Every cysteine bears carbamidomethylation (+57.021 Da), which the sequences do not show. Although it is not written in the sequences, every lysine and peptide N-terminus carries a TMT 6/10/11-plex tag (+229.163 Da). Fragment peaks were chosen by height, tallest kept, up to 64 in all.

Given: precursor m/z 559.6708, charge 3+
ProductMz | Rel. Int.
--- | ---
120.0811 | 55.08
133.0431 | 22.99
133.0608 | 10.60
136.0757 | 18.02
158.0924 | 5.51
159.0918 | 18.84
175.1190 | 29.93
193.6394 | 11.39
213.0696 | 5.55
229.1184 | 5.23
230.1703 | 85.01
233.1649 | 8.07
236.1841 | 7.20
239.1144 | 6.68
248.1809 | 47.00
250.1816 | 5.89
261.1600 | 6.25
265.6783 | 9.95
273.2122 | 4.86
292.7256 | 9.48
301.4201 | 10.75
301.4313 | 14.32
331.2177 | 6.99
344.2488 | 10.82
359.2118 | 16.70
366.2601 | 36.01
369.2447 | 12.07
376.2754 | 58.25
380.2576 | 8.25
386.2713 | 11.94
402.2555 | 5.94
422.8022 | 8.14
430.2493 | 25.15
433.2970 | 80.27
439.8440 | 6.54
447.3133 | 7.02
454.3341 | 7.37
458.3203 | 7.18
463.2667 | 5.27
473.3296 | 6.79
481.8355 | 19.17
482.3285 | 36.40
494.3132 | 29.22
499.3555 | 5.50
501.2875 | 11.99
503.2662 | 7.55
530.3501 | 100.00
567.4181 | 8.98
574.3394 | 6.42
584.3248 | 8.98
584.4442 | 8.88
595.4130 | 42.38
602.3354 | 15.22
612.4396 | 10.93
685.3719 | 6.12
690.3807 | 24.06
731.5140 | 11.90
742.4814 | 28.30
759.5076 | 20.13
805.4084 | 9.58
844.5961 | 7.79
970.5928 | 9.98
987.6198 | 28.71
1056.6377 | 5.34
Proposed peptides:
  RLIFIDCPGK: 0.99
Calculated mass: 1675.9849 Da
Error: +3.4 ppm
Bond coverage: 9 of 9
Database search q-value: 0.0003
Source protein: Neurofibromin (Nf1, Q04690)
Location: 1707-1716
Species: Mus musculus
Order not fixed by the main ion series: none
Explained peaks:
- 120.0811: imm. F
- 133.0431: imm. C(cam)
- 193.6394: b1²⁺
- 229.1184: internal ID
- 230.1703: cleaved tag
- 233.1649: internal IF-CO
- 250.1816: b2²⁺
- 261.1600: internal IF
- 265.6783: y3²⁺
- 376.2754: y1
- 380.2576: b4²⁺
- 386.2713: b1
- 433.2970: y2
- 482.3285: b2-NH3
- 494.3132: b6²⁺
- 499.3555: b2
- 530.3501: y3
- 584.4442: a3
- 595.4130: b3-NH3
- 612.4396: b3
- 690.3807: y4
- 731.5140: a4
- 742.4814: b4-NH3
- 759.5076: b4
- 805.4084: y5
- 970.5928: b6-NH3
- 987.6198: b6

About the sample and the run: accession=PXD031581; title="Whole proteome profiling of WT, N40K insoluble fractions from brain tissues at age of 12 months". This one is from Mus musculus. Sample conditions: run type: fraction series; material: hippocampus; time: 12 months of age; extract: RIPA-insoluble fraction (8 M urea, 2% SDS); tmt mix: wild type and N40K transgenic; fraction: 34. Proteins were subjected to digestion with trypsin. MS instrument: Q Exactive HF | fragmentation: HCD.